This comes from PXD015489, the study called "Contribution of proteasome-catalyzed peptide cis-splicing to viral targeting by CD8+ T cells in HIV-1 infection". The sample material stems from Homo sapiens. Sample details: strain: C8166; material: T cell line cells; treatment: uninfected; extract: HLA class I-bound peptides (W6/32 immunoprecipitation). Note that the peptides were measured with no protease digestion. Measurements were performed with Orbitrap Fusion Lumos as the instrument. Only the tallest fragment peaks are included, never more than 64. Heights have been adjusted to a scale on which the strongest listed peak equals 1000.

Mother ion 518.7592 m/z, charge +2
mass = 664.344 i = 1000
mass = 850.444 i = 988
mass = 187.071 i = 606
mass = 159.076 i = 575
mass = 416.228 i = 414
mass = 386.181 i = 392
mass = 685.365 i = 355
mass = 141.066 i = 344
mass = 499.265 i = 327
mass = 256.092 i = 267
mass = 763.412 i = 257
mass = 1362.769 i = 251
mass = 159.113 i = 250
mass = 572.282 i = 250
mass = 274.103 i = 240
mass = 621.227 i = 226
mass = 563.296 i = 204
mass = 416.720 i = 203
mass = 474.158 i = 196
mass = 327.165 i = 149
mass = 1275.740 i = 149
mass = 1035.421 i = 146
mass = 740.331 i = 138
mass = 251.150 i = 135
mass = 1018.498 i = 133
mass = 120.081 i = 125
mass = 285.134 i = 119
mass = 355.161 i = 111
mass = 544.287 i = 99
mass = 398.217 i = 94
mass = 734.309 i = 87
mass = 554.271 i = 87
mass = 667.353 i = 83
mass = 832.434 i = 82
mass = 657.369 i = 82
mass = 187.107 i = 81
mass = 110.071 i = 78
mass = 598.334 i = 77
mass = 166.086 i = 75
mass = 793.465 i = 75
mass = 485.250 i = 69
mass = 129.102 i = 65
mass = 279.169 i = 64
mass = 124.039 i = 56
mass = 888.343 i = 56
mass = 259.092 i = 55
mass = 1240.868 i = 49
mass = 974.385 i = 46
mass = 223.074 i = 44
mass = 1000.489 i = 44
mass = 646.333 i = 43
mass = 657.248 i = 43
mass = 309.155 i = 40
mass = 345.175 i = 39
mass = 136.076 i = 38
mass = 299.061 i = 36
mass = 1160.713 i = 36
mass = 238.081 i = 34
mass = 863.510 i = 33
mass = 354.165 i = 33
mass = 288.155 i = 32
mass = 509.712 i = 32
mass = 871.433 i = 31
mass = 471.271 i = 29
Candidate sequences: {"GESVTFHLF": "very strong"}
PTMs: none | Chemical formula: C49H69N11O14 | Calculated mass: 1035.5025 Da | Mass error: +1.3 ppm | Matched intensity: 66% | Bond coverage: 7 of 8 | Protein: DIS3-like exonuclease 1 (DIS3L, Q8TF46) | Position in protein: 940-948 | Observed mass: 1035.504 Da | Order not fixed by the main ion series: G1-E2
Peak labels: {"110.071": "Imm-H", "120.081": "Imm-F", "159.076": "a2", "159.113": "int. SV-CO", "166.086": "y1", "187.071": "b2", "187.107": "int. SV", "251.150": "int. HL", "256.092": "b3-H2O", "274.103": "b3", "279.169": "y2", "285.134": "int. FH", "288.155": "int. SVT", "355.161": "b4-H2O", "386.181": "int. TFH", "398.217": "y3-H2O", "416.228": "y3", "416.720": "y7-H2O++", "485.250": "int. VTFH", "499.265": "int. TFHL", "563.296": "y4", "646.333": "y5-H2O", "664.344": "y5", "740.331": "b7-H2O", "763.412": "y6", "832.434": "y7-H2O", "850.444": "y7", "871.433": "b8"}